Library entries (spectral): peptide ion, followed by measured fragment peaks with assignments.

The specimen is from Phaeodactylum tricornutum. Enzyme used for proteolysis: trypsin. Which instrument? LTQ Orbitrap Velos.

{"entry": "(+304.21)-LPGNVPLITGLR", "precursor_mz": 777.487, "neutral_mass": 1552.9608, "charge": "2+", "mass_to_charge": [1136.677, 418.294, 1249.762, 769.493, 175.119, 304.227, 305.210, 269.124, 201.184, 368.193, 390.300, 145.108, 340.198, 211.144, 143.101, 219.194, 141.095, 147.109, 161.111, 149.116, 203.184, 1039.624, 752.466, 451.316, 183.149, 324.228, 157.097, 531.378, 1119.661, 139.087, 578.328, 205.190, 163.111, 429.246, 223.201, 446.274, 691.414, 136.076, 868.565, 158.092, 159.104, 345.226, 1092.653, 1234.656, 110.071, 465.245, 221.195, 1232.752, 437.251, 481.276, 162.094, 686.412, 482.300, 376.249, 425.278, 112.087, 1118.666, 417.289, 595.383, 165.118, 1291.689, 155.082, 259.093, 561.304], "i": [1000, 632, 286, 253, 230, 224, 210, 189, 188, 161, 156, 153, 142, 137, 126, 106, 95, 88, 85, 84, 84, 79, 78, 78, 68, 66, 64, 63, 63, 63, 62, 62, 61, 54, 52, 50, 50, 49, 45, 43, 42, 41, 41, 41, 39, 39, 38, 37, 35, 34, 34, 34, 34, 33, 32, 31, 31, 31, 30, 30, 29, 29, 29, 27], "ion": ["y11", "b1", "b10-NH3", "y7", "y1", "", "tag ion", "internal-PGN", "", "internal-PGNV", "a1", "", "", "internal-PL", "", "", "", "", "", "", "", "y10", "y7-NH3", "", "internal-PL-CO", "internal-PLI", "", "", "y11-NH3", "", "internal-PGNVPL", "", "", "y4-NH3", "", "y4", "", "", "y8", "y1-NH3", "", "y3", "", "", "", "internal-PGNVP", "", "", "", "", "", "b4", "internal-PLITG", "y7-H2O^2+", "internal-PLIT", "imm(R-NH3)", "y11-H2O", "", "internal-PLITGL", "", "", "internal-PG", "", ""]}
Certainty: near certain, 99%

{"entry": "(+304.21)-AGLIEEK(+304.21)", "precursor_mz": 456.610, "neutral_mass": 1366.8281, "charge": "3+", "mass_to_charge": [546.352, 451.315, 709.400, 580.357, 570.635, 659.435, 433.268, 102.055, 788.479, 691.388, 305.209, 219.194, 174.131, 153.109, 346.198, 562.348, 330.222, 502.299, 243.134, 376.246, 518.357, 470.919, 223.201, 545.353, 273.679, 508.947, 615.382, 652.325, 259.092, 226.161, 326.667, 532.625, 505.287, 201.184, 296.216, 411.745, 281.677, 250.216, 450.316, 508.612, 822.485, 403.228, 394.743, 369.205, 434.595, 221.194, 751.389, 532.286, 157.097, 279.159, 608.335, 295.209, 357.195, 708.398, 355.203, 282.200, 675.395, 579.354, 404.275, 158.081, 161.111, 139.086, 162.095, 241.082], "i": [1000, 645, 473, 418, 406, 373, 226, 156, 141, 122, 117, 106, 104, 95, 91, 83, 82, 80, 79, 75, 70, 64, 62, 61, 58, 57, 55, 53, 52, 50, 47, 47, 46, 46, 45, 45, 42, 41, 40, 38, 38, 38, 37, 36, 34, 34, 34, 31, 31, 30, 30, 29, 29, 29, 28, 28, 28, 27, 27, 27, 26, 26, 26, 26], "ion": ["b3", "y1", "y3", "y2", "", "b4", "b2", "imm(E)", "b5", "y3-H2O", "tag ion", "", "", "", "y3-H2O^2+", "y2-H2O", "", "", "internal-IE", "b1", "a3", "", "", "", "", "", "", "", "internal-EE", "y1^2+", "", "", "", "", "", "y4^2+", "y2-H2O^2+", "", "", "", "y4", "y4-NH3^2+", "", "", "", "", "", "", "", "", "", "", "", "", "y3^2+", "", "", "", "", "", "", "", "", "internal-EE-H2O"]}
Certainty: very likely, 90%